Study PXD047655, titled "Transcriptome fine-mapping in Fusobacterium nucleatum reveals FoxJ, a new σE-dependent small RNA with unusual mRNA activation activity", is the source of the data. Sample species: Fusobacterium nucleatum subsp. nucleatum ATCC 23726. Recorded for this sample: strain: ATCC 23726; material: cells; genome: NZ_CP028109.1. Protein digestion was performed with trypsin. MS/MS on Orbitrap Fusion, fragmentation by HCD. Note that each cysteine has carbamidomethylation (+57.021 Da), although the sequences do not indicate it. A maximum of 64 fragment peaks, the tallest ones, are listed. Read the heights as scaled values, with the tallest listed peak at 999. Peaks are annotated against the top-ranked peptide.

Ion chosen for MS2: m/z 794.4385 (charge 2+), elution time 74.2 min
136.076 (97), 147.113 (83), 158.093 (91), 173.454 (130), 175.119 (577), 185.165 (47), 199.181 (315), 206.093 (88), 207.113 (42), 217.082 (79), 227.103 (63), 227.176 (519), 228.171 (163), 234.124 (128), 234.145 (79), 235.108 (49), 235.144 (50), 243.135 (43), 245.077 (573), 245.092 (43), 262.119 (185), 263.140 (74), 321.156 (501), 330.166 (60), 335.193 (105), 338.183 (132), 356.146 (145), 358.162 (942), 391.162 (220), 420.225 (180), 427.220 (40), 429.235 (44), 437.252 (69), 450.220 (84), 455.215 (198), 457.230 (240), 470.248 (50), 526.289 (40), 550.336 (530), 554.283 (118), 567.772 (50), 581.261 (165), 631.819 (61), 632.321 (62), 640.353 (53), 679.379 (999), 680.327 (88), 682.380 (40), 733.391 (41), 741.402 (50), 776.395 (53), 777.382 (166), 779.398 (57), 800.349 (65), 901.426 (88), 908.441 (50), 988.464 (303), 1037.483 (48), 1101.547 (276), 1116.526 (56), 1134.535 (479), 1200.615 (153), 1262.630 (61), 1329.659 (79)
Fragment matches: 147.113 [y(1)]; 199.181 [a(2)]; 227.176 [b(2)]; 234.145 [y(2)]; 335.193 [y(3)]; 356.146 [int. PEE]; 358.162 [int. EEV]; 450.220 [y(4)]; 455.215 [int. PEEV]; 457.230 [int. EEVV]; 554.283 [int. PEEVV]; 567.772 [y(10)^2+]; 581.261 [y(5)]; 631.819 [y(11)^2+]; 632.321 [y(11)^2+ M+1]; 680.327 [y(6)]; 779.398 [y(7)]; 908.441 [y(8)]; 1037.483 [y(9)]; 1116.526 [y(10)-18]; 1134.535 [y(10)]; 1262.630 [y(11)]
Ranked matches:
#1 LLVKPEEVVMDTSK [99%]
Mods: none
Calculated monoisotopic mass: 1586.8589 Da
Matched intensity: 37%
Backbone bonds with an ion: 12 of 13
Protein's organism: Fusobacterium nucleatum
Precursor neutral mass: 1586.862 Da
Residues whose order the peaks leave open: none